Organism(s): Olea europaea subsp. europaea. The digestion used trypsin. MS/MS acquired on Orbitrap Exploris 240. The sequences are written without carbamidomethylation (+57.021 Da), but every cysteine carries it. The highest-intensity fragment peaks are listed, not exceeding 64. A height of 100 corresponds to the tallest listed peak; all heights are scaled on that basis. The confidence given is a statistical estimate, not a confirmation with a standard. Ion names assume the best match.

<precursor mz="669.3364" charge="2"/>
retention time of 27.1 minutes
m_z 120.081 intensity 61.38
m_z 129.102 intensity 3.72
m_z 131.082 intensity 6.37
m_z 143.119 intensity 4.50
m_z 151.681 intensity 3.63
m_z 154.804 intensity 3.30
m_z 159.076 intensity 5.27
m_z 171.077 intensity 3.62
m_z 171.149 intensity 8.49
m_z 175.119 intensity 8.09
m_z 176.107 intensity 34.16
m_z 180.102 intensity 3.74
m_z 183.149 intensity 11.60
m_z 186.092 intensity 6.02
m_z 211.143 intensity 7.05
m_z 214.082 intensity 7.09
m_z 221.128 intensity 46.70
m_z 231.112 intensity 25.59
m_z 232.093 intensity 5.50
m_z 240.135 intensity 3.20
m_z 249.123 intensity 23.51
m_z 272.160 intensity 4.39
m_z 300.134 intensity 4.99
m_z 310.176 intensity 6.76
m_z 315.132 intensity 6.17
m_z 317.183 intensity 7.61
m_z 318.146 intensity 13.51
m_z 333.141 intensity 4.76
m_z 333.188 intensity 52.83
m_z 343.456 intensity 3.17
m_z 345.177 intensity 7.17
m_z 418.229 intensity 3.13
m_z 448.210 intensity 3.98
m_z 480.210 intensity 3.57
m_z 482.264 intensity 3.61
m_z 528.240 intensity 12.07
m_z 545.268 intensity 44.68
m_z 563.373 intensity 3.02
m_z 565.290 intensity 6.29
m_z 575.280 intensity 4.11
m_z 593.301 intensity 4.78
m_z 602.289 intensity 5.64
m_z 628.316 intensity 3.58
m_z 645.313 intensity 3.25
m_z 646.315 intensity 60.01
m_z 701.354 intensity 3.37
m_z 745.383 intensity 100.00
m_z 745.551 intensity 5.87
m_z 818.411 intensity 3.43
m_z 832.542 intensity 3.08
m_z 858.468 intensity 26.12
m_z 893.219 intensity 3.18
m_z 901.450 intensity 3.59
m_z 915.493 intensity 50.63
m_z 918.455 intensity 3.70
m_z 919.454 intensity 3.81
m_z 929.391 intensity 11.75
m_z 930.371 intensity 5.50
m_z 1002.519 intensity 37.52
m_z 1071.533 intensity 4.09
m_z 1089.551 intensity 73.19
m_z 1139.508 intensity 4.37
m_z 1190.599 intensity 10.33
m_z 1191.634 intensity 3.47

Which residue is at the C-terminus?
Arginine, R.

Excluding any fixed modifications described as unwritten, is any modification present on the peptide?
None to report.

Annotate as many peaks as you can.
175.119 y1, 333.188 y3, 448.210 y4, 545.268 y5, 646.315 y6, 745.383 y7, 858.468 y8, 915.493 y9, 1002.519 y10, 1089.551 y11, 1190.599 y12, 249.123 b2, 480.210 b5, 528.240 y5-17, 1071.533 y11-18, 231.112 b2-18, 318.146 b3-18, 575.280 b6-18, 221.128 a2, 131.082 int(GT-28), 159.076 int(GT), 214.082 int(SSG-18), 232.093 int(SSG), 333.141 int(TSSG), 345.177 int(SSGI), 120.081 imm F

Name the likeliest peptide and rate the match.
1) FTSSGIVTPDGTR (confident)

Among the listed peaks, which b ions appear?
b2 and b5.

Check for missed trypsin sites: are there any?
None present.

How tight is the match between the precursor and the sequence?
The error is -3.0 ppm relative to the theoretical m/z of 669.3384.